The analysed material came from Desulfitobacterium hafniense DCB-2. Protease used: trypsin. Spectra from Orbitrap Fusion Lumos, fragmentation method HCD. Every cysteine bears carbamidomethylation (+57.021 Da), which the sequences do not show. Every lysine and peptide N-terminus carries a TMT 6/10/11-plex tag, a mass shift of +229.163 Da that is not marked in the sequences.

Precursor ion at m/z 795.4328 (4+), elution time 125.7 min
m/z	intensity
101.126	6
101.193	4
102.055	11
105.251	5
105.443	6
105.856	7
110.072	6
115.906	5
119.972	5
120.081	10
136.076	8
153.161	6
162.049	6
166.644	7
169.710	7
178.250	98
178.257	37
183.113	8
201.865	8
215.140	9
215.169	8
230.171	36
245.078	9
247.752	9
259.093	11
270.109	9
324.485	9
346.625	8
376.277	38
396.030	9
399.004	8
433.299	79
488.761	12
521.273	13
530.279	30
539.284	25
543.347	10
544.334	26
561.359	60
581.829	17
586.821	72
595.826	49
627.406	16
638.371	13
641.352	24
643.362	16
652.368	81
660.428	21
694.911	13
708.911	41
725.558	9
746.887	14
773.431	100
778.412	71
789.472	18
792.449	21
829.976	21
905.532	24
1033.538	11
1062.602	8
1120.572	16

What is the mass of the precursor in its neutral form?
The value is 3177.702 Da, the product of (m/z − 1.00728) and 4.

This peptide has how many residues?
It contains 24 residues.

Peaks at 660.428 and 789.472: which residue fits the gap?
The match is glutamate (E): gap 129.044, residue mass 129.043.

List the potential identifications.
1) TFYHPTTLLIEIADTLSDEEVQGK, confident, 99%

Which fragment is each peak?
Imm-E 102.06 | Imm-H 110.07 | Imm-F 120.08 | Imm-Y 136.08 | internal TL 215.14 | intact tag 230.17 | internal DE 245.08 | internal EE 259.09 | y(1)+ 376.28 | y(2)+ 433.30 | b(6)++ 488.76 | b(7)-H2O++ 530.28 | b(7)++ 539.28 | y(3)-H2O+ 543.35 | y(3)-NH3+ 544.33 | y(3)+ 561.36 | b(8)-H2O++ 586.82 | b(8)++ 595.83 | b(3)+ 641.35 | b(9)-H2O++ 643.36 | b(9)++ 652.37 | y(4)+ 660.43 | b(10)++ 708.91 | b(11)++ 773.43 | b(4)+ 778.41 | y(5)+ 789.47 | b(12)++ 829.98 | y(7)+ 1033.54 | y(8)+ 1120.57